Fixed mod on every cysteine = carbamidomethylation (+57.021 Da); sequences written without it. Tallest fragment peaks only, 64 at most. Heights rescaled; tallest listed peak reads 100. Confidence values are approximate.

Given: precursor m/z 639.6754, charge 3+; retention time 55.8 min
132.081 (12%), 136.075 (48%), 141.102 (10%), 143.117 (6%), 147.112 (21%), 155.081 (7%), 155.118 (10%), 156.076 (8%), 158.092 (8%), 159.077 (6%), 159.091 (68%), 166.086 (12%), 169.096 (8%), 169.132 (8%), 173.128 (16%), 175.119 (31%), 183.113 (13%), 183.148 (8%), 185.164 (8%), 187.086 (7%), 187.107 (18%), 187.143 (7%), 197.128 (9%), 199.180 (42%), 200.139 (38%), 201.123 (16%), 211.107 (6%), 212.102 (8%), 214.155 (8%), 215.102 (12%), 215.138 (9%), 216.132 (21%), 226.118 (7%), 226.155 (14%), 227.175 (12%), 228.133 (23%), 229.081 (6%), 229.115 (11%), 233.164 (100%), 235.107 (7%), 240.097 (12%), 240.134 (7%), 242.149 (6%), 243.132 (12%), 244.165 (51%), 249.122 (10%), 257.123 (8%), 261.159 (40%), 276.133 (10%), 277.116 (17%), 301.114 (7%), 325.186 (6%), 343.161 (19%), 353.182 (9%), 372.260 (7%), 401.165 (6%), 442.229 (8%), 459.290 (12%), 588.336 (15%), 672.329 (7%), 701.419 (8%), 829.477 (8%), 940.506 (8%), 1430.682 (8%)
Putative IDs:
- FLIIDDGWQQIESKPK (prob. 99%)
PTMs: none
Theoretical neutral mass: 1916.0044 Da
Cleavages seen: 9 of 15
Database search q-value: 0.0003
Neutral mass: 1916.004 Da
Order not fixed by the main ion series: F1-L2, D5-Q9
Assignments: y1 (147.112) | imm. W (159.091) | y2-18 (226.155) | a2 (233.164) | y2 (244.165) | b2 (261.159) | y3 (372.260) | int IDDG (401.165) | int ESKP (442.229) | y4 (459.290) | y5 (588.336) | y6 (701.419) | y7 (829.477) | y8-17 (940.506) | y12 (1430.682)

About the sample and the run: Peptides were produced with trypsin as the protease. Peptide fragmentation: HCD.